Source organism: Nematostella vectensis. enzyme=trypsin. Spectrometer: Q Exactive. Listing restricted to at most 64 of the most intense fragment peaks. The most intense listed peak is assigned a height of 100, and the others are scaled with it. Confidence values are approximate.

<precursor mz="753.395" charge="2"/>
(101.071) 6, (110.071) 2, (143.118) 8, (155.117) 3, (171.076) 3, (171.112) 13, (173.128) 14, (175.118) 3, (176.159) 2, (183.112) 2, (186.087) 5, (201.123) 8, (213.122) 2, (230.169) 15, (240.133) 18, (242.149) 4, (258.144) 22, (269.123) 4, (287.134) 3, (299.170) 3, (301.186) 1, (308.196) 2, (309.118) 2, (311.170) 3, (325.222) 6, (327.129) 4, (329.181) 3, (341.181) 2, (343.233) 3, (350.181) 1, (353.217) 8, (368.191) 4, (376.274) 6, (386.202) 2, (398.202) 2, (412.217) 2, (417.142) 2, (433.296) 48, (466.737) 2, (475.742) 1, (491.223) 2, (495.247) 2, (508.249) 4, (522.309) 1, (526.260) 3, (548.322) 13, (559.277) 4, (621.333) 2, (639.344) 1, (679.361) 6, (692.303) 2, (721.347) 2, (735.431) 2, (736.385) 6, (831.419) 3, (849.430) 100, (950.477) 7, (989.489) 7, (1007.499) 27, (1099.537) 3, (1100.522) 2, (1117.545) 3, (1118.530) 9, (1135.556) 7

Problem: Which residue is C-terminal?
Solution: K = lysine.

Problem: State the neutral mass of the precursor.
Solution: Neutral mass: 1504.775 Da; formula: (m/z − 1.00728) × 2.

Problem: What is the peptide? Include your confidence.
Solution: GLSIQGTP[+15.9949]GMDGK[+229.1629] (99%)

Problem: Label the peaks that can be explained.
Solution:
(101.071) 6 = imm(Q), (110.071) 2 = unknown, (143.118) 8 = a2, (155.117) 3 = unknown, (171.076) 3 = internal P[+15.9949]G, (171.112) 13 = b2, (173.128) 14 = internal LS-CO, (175.118) 3 = unknown, (176.159) 2 = unknown, (183.112) 2 = internal LS-H2O, (186.087) 5 = internal QG, (201.123) 8 = internal LS, (213.122) 2 = unknown, (230.169) 15 = intact tag, (240.133) 18 = b3-H2O, (242.149) 4 = internal IQ, (258.144) 22 = b3, (269.123) 4 = internal QGT-H2O, (287.134) 3 = internal QGT, (299.170) 3 = internal IQG, (301.186) 1 = unknown, (308.196) 2 = unknown, (309.118) 2 = unknown, (311.170) 3 = internal SIQ-H2O, (325.222) 6 = unknown, (327.129) 4 = unknown, (329.181) 3 = internal SIQ, (341.181) 2 = unknown, (343.233) 3 = unknown, (350.181) 1 = unknown, (353.217) 8 = b4-H2O, (368.191) 4 = unknown, (376.274) 6 = y1, (386.202) 2 = internal SIQG, (398.202) 2 = unknown, (412.217) 2 = unknown, (417.142) 2 = internal P[+15.9949]GMD, (433.296) 48 = y2, (466.737) 2 = y7-H2O²⁺, (475.742) 1 = y7²⁺, (491.223) 2 = unknown, (495.247) 2 = y8-H2O²⁺, (508.249) 4 = unknown, (522.309) 1 = unknown, (526.260) 3 = unknown, (548.322) 13 = y3, (559.277) 4 = y9-H2O²⁺, (621.333) 2 = unknown, (639.344) 1 = b7-H2O, (679.361) 6 = y4, (692.303) 2 = unknown, (721.347) 2 = unknown, (735.431) 2 = unknown, (736.385) 6 = y5, (831.419) 3 = y6-H2O, (849.430) 100 = y6, (950.477) 7 = y7, (989.489) 7 = y8-H2O, (1007.499) 27 = y8, (1099.537) 3 = unknown, (1100.522) 2 = unknown, (1117.545) 3 = y9-H2O, (1118.530) 9 = y9-NH3, (1135.556) 7 = y9

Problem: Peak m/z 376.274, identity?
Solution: The ion y1 gives the peak at m/z 376.274; it corresponds to the last residue (K), charge 1+.

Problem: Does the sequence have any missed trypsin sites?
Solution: No site was missed.

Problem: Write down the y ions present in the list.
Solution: y1, y2, y3, y4, y5, y6, y7, y8 and y9.